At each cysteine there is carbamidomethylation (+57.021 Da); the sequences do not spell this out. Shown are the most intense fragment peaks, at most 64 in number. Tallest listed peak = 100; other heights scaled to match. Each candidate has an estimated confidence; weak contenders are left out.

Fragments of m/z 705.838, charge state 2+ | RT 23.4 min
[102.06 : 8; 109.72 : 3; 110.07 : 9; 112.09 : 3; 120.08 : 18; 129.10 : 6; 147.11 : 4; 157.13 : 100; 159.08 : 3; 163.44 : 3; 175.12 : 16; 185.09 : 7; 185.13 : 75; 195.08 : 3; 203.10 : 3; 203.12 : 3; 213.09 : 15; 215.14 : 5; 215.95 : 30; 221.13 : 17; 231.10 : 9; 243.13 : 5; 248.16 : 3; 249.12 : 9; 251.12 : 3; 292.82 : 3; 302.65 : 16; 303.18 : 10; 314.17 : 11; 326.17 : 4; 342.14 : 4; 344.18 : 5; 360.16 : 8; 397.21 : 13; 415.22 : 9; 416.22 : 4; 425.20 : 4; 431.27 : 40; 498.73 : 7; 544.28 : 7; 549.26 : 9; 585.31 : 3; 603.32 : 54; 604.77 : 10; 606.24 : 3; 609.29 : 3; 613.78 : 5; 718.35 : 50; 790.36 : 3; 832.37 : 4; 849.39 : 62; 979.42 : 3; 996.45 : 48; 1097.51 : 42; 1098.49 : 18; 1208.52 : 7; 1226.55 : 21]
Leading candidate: ALETFMDGDKQR
Match probability: 99%
Modified residues: none | Formula: C59H95N17O21S | Monoisotopic mass: 1409.6609 Da | Bond coverage: 9 of 11 | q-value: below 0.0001 | Neutral mass: 1409.661 Da | Stretches of unproven order: A1-L2, G8-D9
Assigned peaks: 175.12: y1 +R | 303.18: y2 +Q | 431.27: y3 +K | 603.32: y5 +GD | 718.35: y6 +D | 849.39: y7 +M | 425.20: y7^2 | 996.45: y8 +F | 498.73: y8^2 | 1097.51: y9 +T | 549.26: y9^2 | 1226.55: y10 +E | 613.78: y10^2 | 185.13: b2 +AL | 314.17: b3 +E | 415.22: b4 +T | 585.31: y5-H2O | 832.37: y7-NH3 | 979.42: y8-NH3 | 604.77: y10-H2O^2 | 397.21: b4-H2O | 544.28: b5-H2O | 157.13: a2 | 203.10: internal ET-CO | 213.09: internal ET-H2O | 215.14: internal LE-CO | 221.13: internal TF-CO | 231.10: internal ET | 243.13: internal LE | 249.12: internal TF | 326.17: internal LET-H2O | 344.18: internal LET | 102.06: immonium E | 112.09: immonium R-NH3 | 120.08: immonium F

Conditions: The analysed material came from Echinococcus multilocularis. Conditions of this sample: material: metacestode vesicle tissue; method: nanoLC C18, Q Exactive, data-dependent label-free. Proteins were proteolysed with trypsin. Fragmentation method: HCD.